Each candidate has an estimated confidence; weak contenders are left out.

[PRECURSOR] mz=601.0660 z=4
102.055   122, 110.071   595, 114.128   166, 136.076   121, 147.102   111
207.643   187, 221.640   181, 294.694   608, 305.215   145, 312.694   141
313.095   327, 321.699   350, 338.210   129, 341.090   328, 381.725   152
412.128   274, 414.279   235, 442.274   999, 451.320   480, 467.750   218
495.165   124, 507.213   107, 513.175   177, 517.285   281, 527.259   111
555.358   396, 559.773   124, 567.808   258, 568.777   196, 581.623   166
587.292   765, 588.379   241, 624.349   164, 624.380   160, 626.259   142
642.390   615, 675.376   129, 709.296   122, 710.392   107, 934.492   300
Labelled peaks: 451.320 = y1 +K[TMTpro]; 588.379 = y2 +H; 294.694 = y2^2; 338.210 = y3^2 +S; 381.725 = y4^2 +S; 934.492 = y6 +GD; 467.750 = y6^2; 517.285 = y7^2 +V; 567.808 = y8^2 +T; 624.349 = y9^2 +L; 710.392 = y11^2 +AT; 587.292 = y13^3 +PY[Phospho]; 442.274 = b1 +[TMTpro]-H; 221.640 = b1^2; 555.358 = b2 +L; 642.390 = b3 +S; 321.699 = b3^2; 527.259 = b6^2 +PY[Phospho]A; 624.380 = b3-H2O; 312.694 = b3-H2O^2; 568.777 = b7-H2O^2; 414.279 = a1; 313.095 = internal PY[Phospho]-CO; 341.090 = internal PY[Phospho]; 412.128 = internal PY[Phospho]A; 513.175 = internal PY[Phospho]AT; 626.259 = internal PY[Phospho]ATL; 110.071 = imm(H); 136.076 = imm(Y); 305.215 = whole tag
Potential peptides: {"[TMTpro]-HLSPY[Phospho]ATLTVGDSSHK[TMTpro]": 0.95}
Monoisotopic mass: 2400.2336 Da | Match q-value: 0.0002

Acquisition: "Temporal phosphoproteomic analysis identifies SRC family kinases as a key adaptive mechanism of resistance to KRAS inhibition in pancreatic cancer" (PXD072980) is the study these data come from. Sampled organism(s): Homo sapiens. Sample details: material: pancreatic cancer cells. Digestion enzyme: trypsin. Spectra from Orbitrap Exploris 480, fragmentation method HCD.